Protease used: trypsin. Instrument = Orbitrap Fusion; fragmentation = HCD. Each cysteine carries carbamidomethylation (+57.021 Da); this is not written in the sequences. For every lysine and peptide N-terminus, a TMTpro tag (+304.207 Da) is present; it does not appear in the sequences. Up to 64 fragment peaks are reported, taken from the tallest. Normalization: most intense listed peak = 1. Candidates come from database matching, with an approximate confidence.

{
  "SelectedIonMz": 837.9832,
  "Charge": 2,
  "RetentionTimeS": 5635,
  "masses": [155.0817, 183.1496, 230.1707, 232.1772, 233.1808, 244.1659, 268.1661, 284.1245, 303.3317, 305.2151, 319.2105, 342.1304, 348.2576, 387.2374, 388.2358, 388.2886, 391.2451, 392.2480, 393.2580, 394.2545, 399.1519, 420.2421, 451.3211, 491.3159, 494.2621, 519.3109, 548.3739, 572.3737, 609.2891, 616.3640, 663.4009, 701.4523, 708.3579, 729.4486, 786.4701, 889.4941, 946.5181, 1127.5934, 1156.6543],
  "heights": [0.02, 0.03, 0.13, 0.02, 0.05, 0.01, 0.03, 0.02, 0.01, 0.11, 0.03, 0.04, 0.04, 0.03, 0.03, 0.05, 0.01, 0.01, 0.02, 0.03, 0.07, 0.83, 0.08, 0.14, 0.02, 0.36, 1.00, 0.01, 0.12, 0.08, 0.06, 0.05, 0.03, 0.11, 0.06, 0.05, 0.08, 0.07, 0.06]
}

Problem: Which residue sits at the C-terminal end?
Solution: Lysine (K)

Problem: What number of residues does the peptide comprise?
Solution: A total of 10 residues.

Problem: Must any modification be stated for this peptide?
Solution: No.

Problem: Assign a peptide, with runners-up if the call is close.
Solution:
- DVPLGPEDPK (secure)

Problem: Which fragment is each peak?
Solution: internal GP = 155.0817 | internal PLG = 268.1661 | internal GPE = 284.1245 | intact tag = 305.2151 | internal PED = 342.1304 | a1 = 392.2480 | internal GPED = 399.1519 | b1 = 420.2421 | y1 = 451.3211 | a2 = 491.3159 | internal PLGPE = 494.2621 | b2 = 519.3109 | y2 = 548.3739 | internal PLGPED = 609.2891 | b3 = 616.3640 | y3 = 663.4009 | a4 = 701.4523 | b4 = 729.4486 | b5 = 786.4701 | y5 = 889.4941 | y6 = 946.5181 | b8 = 1127.5934 | y8 = 1156.6543